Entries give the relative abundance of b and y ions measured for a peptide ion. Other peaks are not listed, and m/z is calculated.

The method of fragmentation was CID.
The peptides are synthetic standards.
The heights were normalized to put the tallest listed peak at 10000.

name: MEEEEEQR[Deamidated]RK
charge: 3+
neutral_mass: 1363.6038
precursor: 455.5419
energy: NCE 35
mass_to_charge: [147.113, 261.090, 294.682, 359.204, 390.133, 423.725, 488.246, 519.176, 531.706, 552.768, 588.358, 609.756, 617.289, 777.261]
height: [500, 1500, 400, 300, 200, 400, 1000, 100, 700, 6001, 1000, 500, 10000, 200]
ann: ["y1", "b2", "y4^2", "y5^2", "b3", "y6^2", "y7^2", "b4", "b8^2", "y8^2", "y4", "b9^2", "y9^2", "b6"]

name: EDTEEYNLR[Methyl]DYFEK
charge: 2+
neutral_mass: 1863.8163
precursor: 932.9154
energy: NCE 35
mass_to_charge: [276.155, 423.224, 549.783, 586.287, 604.210, 631.314, 640.276, 695.836, 701.314, 721.807, 760.357, 767.273, 810.881, 859.863, 868.394, 871.431, 984.515, 994.400, 1098.558, 1164.517, 1261.621, 1279.544, 1390.664, 1442.607, 1589.675, 1718.718]
height: [100, 700, 200, 2500, 200, 600, 100, 1100, 700, 100, 500, 100, 10000, 700, 1500, 800, 600, 100, 1200, 700, 2400, 2900, 500, 900, 1300, 1100]
ann: ["y2", "y3", "y8^2", "y4", "b5", "y9^2", "b10^2", "y10^2", "y5", "b11^2", "y11^2", "b6", "y12^2", "b13^2", "y13^2", "y6", "y7", "b8", "y8", "b9", "y9", "b10", "y10", "b11", "b12", "b13"]

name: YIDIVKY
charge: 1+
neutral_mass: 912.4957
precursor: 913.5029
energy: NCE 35
mass_to_charge: [277.155, 310.176, 522.329, 604.334, 637.356, 732.429, 750.440]
height: [700, 400, 100, 2100, 1200, 10000, 300]
ann: ["b2", "y2", "y4", "b5", "y5", "b6", "y6"]

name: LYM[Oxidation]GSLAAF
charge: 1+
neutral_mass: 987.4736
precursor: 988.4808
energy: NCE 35
mass_to_charge: [424.190, 481.212, 565.298, 568.244, 681.328, 712.333, 752.365, 823.402, 875.397]
height: [200, 200, 200, 300, 1801, 1200, 4500, 10000, 3201]
ann: ["b3", "b4", "y6", "b5", "b6", "y7", "b7", "b8", "y8"]

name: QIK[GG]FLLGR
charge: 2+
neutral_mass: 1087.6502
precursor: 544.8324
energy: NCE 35
mass_to_charge: [175.119, 229.658, 232.140, 242.150, 303.192, 316.182, 345.224, 424.261, 429.266, 457.777, 458.309, 480.803, 484.288, 605.377, 631.356, 744.440, 847.515, 857.524, 914.546, 960.599]
height: [1200, 300, 9302, 1500, 400, 200, 7300, 7402, 500, 100, 6201, 1200, 2300, 10000, 1000, 600, 3201, 1000, 400, 400]
ann: ["y1", "y4^2", "y2", "b2", "y5^2", "b4^2", "y3", "y6^2", "b6^2", "b7^2", "y4", "y7^2", "b3", "y5", "b4", "b5", "y6", "b6", "b7", "y7"]

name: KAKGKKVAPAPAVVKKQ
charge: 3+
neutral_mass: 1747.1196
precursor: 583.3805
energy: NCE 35
mass_to_charge: [200.139, 257.179, 275.171, 321.227, 385.256, 403.266, 406.279, 420.769, 454.806, 469.295, 490.324, 502.335, 504.814, 513.351, 538.851, 554.348, 574.369, 601.403, 618.395, 623.903, 672.440, 673.438, 710.954, 737.485, 740.514, 769.493, 775.001, 801.533, 810.520, 811.551, 840.530, 937.583, 979.641]
height: [476, 476, 952, 476, 9049, 952, 2381, 476, 1428, 5714, 10000, 2857, 2857, 1428, 4286, 2381, 5714, 2381, 952, 4286, 1904, 4762, 4286, 6189, 1904, 10000, 2381, 9524, 6189, 4286, 476, 1428, 2857]
ann: ["b2", "b5^2", "y2", "b6^2", "b4", "y3", "b8^2", "y8^2", "b9^2", "y9^2", "b10^2", "y4", "y10^2", "b5", "b11^2", "y11^2", "b12^2", "y5", "y12^2", "b13^2", "y6", "b14^2", "y14^2", "b15^2", "b7", "y7", "y15^2", "b16^2", "y16^2", "b8", "y8", "y9", "b10"]

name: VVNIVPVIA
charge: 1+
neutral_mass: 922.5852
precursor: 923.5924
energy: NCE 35
mass_to_charge: [313.187, 399.260, 426.271, 498.329, 525.340, 611.413, 622.392, 721.461, 725.456, 834.545]
height: [700, 6401, 3301, 700, 8701, 200, 700, 3000, 300, 10000]
ann: ["b3", "y4", "b4", "y5", "b5", "y6", "b6", "b7", "y7", "b8"]

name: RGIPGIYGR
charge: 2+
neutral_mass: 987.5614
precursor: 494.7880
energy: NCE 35
mass_to_charge: [175.119, 214.130, 232.140, 327.214, 331.685, 379.221, 388.227, 395.204, 407.732, 416.737, 424.267, 481.288, 508.288, 565.309, 594.372, 662.362, 757.436, 775.446, 814.457, 832.468]
height: [2700, 700, 500, 3301, 1200, 700, 200, 1200, 200, 200, 400, 1600, 400, 1000, 7598, 10000, 4800, 2500, 4900, 7598]
ann: ["y1", "b2", "y2", "b3", "y6^2", "b7^2", "y7^2", "y3", "b8^2", "y8^2", "b4", "b5", "y4", "y5", "b6", "y6", "b7", "y7", "b8", "y8"]

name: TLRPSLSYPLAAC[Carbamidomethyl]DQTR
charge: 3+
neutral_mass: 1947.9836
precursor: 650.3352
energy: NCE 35
mass_to_charge: [215.139, 276.167, 340.145, 371.240, 375.664, 404.225, 411.182, 459.756, 508.282, 516.251, 519.252, 564.824, 597.782, 600.343, 635.861, 668.409, 679.283, 697.840, 715.877, 741.356, 750.320, 755.441, 773.390, 789.883, 821.357, 837.419, 867.933, 918.504, 934.441, 1015.557, 1031.494, 1128.641, 1199.678]
height: [100, 400, 400, 300, 800, 400, 700, 1600, 2000, 10000, 1500, 3301, 500, 7500, 6401, 200, 3201, 100, 1400, 100, 4299, 700, 700, 200, 2800, 900, 100, 3601, 600, 100, 1000, 300, 200]
ann: ["b2", "y2", "y5^2", "b3", "y6^2", "y3", "y7^2", "b8^2", "b9^2", "y9^2", "y4", "b10^2", "y10^2", "b11^2", "b12^2", "b6", "y5", "y12^2", "b13^2", "y13^2", "y6", "b7", "b14^2", "y14^2", "y7", "b15^2", "y15^2", "b8", "y8", "b9", "y9", "b10", "b11"]

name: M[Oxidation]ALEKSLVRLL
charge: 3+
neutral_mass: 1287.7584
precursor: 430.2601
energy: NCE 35
mass_to_charge: [201.147, 219.080, 250.681, 307.223, 332.164, 338.670, 350.739, 395.212, 401.287, 414.787, 461.206, 479.308, 500.355, 535.850, 571.369, 579.339, 589.301, 613.440, 676.333, 700.472]
height: [833, 1666, 1250, 833, 1250, 417, 3750, 2084, 2500, 1666, 833, 3333, 8750, 10000, 3750, 2500, 1250, 833, 833, 833]
ann: ["y3^2", "b2", "y4^2", "y5^2", "b3", "b6^2", "y6^2", "b7^2", "y3", "y7^2", "b4", "y8^2", "y4", "y9^2", "y10^2", "b10^2", "b5", "y5", "b6", "y6"]